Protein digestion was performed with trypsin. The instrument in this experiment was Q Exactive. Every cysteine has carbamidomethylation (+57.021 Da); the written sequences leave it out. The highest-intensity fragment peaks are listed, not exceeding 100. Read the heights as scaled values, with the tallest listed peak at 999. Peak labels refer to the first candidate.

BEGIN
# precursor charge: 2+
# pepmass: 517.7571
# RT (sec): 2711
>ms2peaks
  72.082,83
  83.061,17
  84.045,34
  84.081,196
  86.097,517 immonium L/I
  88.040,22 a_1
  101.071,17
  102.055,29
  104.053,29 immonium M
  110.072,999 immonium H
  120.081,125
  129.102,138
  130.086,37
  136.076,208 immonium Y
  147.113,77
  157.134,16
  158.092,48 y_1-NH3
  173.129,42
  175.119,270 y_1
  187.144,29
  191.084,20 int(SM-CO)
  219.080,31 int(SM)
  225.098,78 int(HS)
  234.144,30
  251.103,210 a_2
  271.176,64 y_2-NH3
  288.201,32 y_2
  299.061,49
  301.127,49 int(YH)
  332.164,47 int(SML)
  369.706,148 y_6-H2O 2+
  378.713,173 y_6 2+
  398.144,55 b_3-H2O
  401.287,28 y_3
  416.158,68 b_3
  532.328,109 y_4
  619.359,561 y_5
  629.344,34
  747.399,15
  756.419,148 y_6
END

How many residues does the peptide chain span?
Residues: 8.

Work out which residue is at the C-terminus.
It is arginine (R).

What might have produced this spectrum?
DYHSMLLR
Reliability: 99%

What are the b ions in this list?
b3.

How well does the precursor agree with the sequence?
Error in ppm: -1.8 (calculated m/z 517.7580).

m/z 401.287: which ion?
m/z 401.287 = y_3; the last 3 residues (LLR), charge 1+.